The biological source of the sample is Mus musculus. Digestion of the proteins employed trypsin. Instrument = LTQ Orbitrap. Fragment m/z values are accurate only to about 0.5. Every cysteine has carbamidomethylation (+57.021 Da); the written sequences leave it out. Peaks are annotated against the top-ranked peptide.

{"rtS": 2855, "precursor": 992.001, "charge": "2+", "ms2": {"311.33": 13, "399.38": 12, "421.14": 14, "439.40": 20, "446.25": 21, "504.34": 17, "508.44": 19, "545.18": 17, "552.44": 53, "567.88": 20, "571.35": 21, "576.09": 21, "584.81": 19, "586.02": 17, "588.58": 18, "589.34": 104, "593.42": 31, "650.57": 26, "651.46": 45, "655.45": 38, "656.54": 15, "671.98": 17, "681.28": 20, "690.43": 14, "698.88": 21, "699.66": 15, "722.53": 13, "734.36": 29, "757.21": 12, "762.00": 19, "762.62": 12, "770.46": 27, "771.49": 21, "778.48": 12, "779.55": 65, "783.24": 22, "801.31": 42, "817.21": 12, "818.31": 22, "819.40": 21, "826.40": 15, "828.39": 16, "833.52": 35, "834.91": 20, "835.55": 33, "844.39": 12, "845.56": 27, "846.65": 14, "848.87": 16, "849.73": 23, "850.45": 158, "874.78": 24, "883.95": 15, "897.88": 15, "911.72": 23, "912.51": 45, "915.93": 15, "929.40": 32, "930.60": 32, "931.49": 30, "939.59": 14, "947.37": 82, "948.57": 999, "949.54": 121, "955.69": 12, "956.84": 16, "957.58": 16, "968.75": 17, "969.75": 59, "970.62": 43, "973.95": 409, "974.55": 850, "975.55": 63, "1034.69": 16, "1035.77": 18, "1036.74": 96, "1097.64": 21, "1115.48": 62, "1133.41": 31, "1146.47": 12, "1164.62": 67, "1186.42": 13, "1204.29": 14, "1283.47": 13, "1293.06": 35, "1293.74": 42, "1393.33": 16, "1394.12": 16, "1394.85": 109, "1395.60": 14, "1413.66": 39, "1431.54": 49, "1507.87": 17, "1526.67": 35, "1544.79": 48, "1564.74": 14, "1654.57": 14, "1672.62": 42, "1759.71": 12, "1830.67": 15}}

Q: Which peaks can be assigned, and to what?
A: 552.44 [y(5)], 571.35 [b(6)-H2O], 589.34 [b(6)], 651.46 [y(6)], 779.55 [y(7)], 783.24 [y(15)++], 801.31 [b(8)-H2O], 833.52 [y(8)-NH3], 850.45 [y(8)], 929.40 [b(9)-H2O], 947.37 [b(9)], 1036.74 [y(10)], 1115.48 [b(11)-H2O], 1133.41 [b(11)], 1164.62 [y(11)], 1293.74 [y(12)], 1394.85 [y(13)], 1413.66 [b(14)-H2O], 1431.54 [b(14)], 1526.67 [b(15)-H2O], 1544.79 [b(15)]

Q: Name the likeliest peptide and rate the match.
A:
1. TDDSGLTEQSVAQVLQSAK(+6), probability 0.99